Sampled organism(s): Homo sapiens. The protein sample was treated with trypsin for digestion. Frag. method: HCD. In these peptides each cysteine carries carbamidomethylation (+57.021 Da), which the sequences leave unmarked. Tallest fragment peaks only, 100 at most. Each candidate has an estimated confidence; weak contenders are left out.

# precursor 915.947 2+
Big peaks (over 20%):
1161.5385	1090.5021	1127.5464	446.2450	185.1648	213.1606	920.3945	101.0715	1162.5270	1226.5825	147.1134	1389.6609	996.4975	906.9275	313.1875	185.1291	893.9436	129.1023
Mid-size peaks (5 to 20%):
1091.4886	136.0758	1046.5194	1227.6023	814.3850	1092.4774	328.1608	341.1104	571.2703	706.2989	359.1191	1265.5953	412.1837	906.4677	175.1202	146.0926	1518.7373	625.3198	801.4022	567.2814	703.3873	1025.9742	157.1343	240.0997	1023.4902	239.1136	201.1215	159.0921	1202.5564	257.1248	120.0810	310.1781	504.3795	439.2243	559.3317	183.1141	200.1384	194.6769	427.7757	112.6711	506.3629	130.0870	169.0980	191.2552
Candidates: {"LAQQ[Deamidated]YVMTSLQQEYK": 0.85, "other": 0.15}
Modifications: deamidation on Q4 | Calculated monoisotopic mass: 1829.8870 Da | Share of listed intensity explained: 29% | Bonds covered: 10 of 14 | Species: Homo sapiens
Fragment annotation: {"101.0715": "imm Q", "129.1023": "y(1)-H2O", "130.0870": "y(1)-NH3", "136.0758": "imm Y", "147.1134": "y(1)", "157.1343": "a(2)", "185.1291": "b(2)", "310.1781": "y(2)", "313.1875": "b(3)", "439.2243": "y(3)", "567.2814": "y(4)", "996.4975": "y(8)", "1023.4902": "b(9)", "1127.5464": "y(9)", "1389.6609": "y(11)", "1518.7373": "y(12)"}